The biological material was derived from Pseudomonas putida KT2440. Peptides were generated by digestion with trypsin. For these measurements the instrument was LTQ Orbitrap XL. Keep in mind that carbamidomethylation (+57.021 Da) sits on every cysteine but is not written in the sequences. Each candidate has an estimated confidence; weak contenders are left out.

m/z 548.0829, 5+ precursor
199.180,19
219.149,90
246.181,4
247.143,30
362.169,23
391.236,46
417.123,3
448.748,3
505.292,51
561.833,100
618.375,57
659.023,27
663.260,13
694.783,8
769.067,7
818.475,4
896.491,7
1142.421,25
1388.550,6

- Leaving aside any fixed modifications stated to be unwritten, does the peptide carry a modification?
  Nope.

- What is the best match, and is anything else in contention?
  FVDADDVDSHGTEILLLDLREHVK
Certainty: 99%

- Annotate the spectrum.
  a2 = 219.149, y2 = 246.181, b2 = 247.143, b3 = 362.169, y6^2 = 391.236, int DADD = 417.123, y7^2 = 448.748, y8^2 = 505.292, y9^2 = 561.833, y10^2 = 618.375, y17^3 = 659.023, b6 = 663.260, b13^2 = 694.783, y14^2 = 818.475, y7 = 896.491, b13 = 1388.550

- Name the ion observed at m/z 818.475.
  m/z 818.475 represents y14^2, namely the last 14 residues (GTEILLLDLREHVK), charge 2+.

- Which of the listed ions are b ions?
  b2, b3, b6 and b13.